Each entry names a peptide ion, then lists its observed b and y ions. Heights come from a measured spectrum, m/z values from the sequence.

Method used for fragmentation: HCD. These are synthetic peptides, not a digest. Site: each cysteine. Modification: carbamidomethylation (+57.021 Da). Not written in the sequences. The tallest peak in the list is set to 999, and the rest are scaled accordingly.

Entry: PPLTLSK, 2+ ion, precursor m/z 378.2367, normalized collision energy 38
147.113	814	y1
195.113	109	b2
234.145	999	y2
308.197	120	b3
329.710	202	y6^2+
347.229	317	y3
409.245	266	b4
448.277	676	y4
522.329	74	b5
561.361	350	y5
658.413	365	y6

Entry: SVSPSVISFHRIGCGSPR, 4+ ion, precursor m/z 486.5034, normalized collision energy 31
175.119	222	y1
187.108	352	b2
272.172	36	y2
274.140	35	b3
371.193	81	b4
451.735	62	y8^2+
462.907	54	y12^3+
495.930	32	y13^3+
520.264	178	y9^2+
521.272	36	b10^2+
524.940	115	y14^3+
557.291	304	y15^3+
557.293	304	b6
586.302	198	y16^3+
593.799	200	y10^2+
633.277	68	y6
637.315	851	y11^2+
693.857	999	y12^2+
743.391	367	y13^2+
746.361	68	y7
786.907	860	y14^2+
835.433	64	y15^2+

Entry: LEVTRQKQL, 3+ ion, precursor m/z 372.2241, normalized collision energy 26
132.102	488	y1
243.134	375	b2
260.160	126	y2
387.235	148	y6^2+
428.256	457	b7^2+
436.769	807	y7^2+
492.285	435	b8^2+
501.291	999	y8^2+
773.463	124	y6

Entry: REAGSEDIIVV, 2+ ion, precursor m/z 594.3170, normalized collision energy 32
118.086	57	y1
217.155	242	y2
373.159	49	b7^2+
429.701	32	b8^2+
630.284	30	b6
745.311	864	b7
858.395	999	b8
971.479	739	b9
1070.548	51	b10

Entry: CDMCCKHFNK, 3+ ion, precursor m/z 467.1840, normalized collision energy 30
147.113	527	y1
261.156	448	y2
273.145	269	y4^2+
276.065	555	b2
407.105	138	b3
408.224	523	y3
417.208	294	y6^2+
496.664	98	b7^2+
497.223	779	y7^2+
545.283	564	y4
562.744	999	y8^2+
620.257	701	y9^2+
627.220	93	b9^2+
833.409	284	y6
993.439	207	y7